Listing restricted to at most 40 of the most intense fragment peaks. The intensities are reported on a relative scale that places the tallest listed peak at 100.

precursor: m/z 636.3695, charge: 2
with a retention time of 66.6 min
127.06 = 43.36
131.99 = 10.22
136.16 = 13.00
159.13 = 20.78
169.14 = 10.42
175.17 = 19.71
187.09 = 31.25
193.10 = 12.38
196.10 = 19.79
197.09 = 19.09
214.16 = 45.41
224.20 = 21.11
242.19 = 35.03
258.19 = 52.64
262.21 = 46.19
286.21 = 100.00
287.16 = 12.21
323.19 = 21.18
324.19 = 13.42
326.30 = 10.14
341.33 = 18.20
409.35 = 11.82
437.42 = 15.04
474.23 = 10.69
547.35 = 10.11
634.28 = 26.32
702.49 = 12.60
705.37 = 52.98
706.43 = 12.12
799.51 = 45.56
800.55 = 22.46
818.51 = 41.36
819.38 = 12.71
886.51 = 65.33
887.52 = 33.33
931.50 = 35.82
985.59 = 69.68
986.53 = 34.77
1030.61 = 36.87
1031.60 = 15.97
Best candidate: QIVILASGLDSR - near certain
Modifications: none; Chemical formula: C55H98N16O18; Calculated mass: 1270.7245 Da; Explained intensity: 41%; Bonds covered: 8 of 11; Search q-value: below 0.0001; From protein: Putative S-adenosyl-L-methionine-dependent methyltransferase MSMEG_0095/MSMEI_0092 (MSMEG_0095, A0QNM2); Organism: Mycolicibacterium smegmatis
Assignments:
y1: 175.17
a2: 214.16
b2-18: 224.20
b2: 242.19
y2: 262.21
b3-18: 323.19
b3: 341.33
b4-17: 437.42
y5: 547.35
y6: 634.28
y7: 705.37
y7 isotope: 706.43
y8: 818.51
y8 isotope: 819.38
y9: 931.50
y10: 1030.61
y10 isotope: 1031.60

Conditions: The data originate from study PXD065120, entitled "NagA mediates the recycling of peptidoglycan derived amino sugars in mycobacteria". Origin (species): Mycolicibacterium smegmatis. The sample: material: whole cells; medium: Middlebrook 7H9; time: mid-exponential phase (OD600 0.8); genotype: wild type. Proteins were digested with trypsin. MS used: Orbitrap Fusion. MS2 resolution: low (0.5 m/z tolerance).